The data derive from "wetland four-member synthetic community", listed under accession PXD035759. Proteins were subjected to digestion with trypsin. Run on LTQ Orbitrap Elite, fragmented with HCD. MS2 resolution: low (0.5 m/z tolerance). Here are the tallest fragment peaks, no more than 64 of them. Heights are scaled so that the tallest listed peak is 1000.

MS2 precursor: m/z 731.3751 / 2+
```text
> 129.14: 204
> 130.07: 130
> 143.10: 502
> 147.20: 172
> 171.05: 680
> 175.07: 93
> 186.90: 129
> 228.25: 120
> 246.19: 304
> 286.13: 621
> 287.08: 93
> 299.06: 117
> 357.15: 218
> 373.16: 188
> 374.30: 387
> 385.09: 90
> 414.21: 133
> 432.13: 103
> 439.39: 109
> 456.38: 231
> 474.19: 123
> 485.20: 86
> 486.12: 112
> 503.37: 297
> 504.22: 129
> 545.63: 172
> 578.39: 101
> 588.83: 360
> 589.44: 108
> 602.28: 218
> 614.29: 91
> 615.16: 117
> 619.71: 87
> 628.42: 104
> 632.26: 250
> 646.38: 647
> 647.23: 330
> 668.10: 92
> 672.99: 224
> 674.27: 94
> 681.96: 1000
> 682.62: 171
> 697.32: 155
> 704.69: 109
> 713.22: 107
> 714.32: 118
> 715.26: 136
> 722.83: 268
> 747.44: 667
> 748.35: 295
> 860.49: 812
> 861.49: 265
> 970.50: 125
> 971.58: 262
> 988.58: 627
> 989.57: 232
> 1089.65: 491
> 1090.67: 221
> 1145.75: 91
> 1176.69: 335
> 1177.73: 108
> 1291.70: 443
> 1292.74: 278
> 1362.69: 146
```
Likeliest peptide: VADSTQIDEEKVK
Conf.: 99%
Mods: none | Calculated monoisotopic mass: 1460.7359 Da | Precursor error: -0.1 ppm | Source protein: Uncharacterized protein (Ccel_3122, B8I087) | Location: 42-54 | Species: Ruminiclostridium cellulolyticum | Order taken from the database: none
Peak assignments:
```text
> 129.14: 204 [y1-H2O]
> 130.07: 130 [unknown]
> 143.10: 502 [a2]
> 147.20: 172 [y1]
> 171.05: 680 [b2]
> 175.07: 93 [unknown]
> 186.90: 129 [unknown]
> 228.25: 120 [y2-H2O]
> 246.19: 304 [y2]
> 286.13: 621 [b3]
> 287.08: 93 [unknown]
> 299.06: 117 [unknown]
> 357.15: 218 [unknown]
> 373.16: 188 [b4]
> 374.30: 387 [y3]
> 385.09: 90 [unknown]
> 414.21: 133 [unknown]
> 432.13: 103 [unknown]
> 439.39: 109 [unknown]
> 456.38: 231 [unknown]
> 474.19: 123 [b5]
> 485.20: 86 [unknown]
> 486.12: 112 [unknown]
> 503.37: 297 [y4]
> 504.22: 129 [y4 M+1]
> 545.63: 172 [unknown]
> 578.39: 101 [unknown]
> 588.83: 360 [y10²⁺]
> 589.44: 108 [unknown]
> 602.28: 218 [b6]
> 614.29: 91 [y5-H2O]
> 615.16: 117 [unknown]
> 619.71: 87 [unknown]
> 628.42: 104 [unknown]
> 632.26: 250 [y5]
> 646.38: 647 [y11²⁺]
> 647.23: 330 [unknown]
> 668.10: 92 [unknown]
> 672.99: 224 [unknown]
> 674.27: 94 [unknown]
> 681.96: 1000 [y12²⁺]
> 682.62: 171 [unknown]
> 697.32: 155 [b7-H2O]
> 704.69: 109 [unknown]
> 713.22: 107 [unknown]
> 714.32: 118 [unknown]
> 715.26: 136 [b7]
> 722.83: 268 [unknown]
> 747.44: 667 [y6]
> 748.35: 295 [y6 M+1]
> 860.49: 812 [y7]
> 861.49: 265 [y7 M+1]
> 970.50: 125 [unknown]
> 971.58: 262 [y8-NH3]
> 988.58: 627 [y8]
> 989.57: 232 [y8 M+1]
> 1089.65: 491 [y9]
> 1090.67: 221 [y9 M+1]
> 1145.75: 91 [unknown]
> 1176.69: 335 [y10]
> 1177.73: 108 [y10 M+1]
> 1291.70: 443 [y11]
> 1292.74: 278 [y11 M+1]
> 1362.69: 146 [y12]
```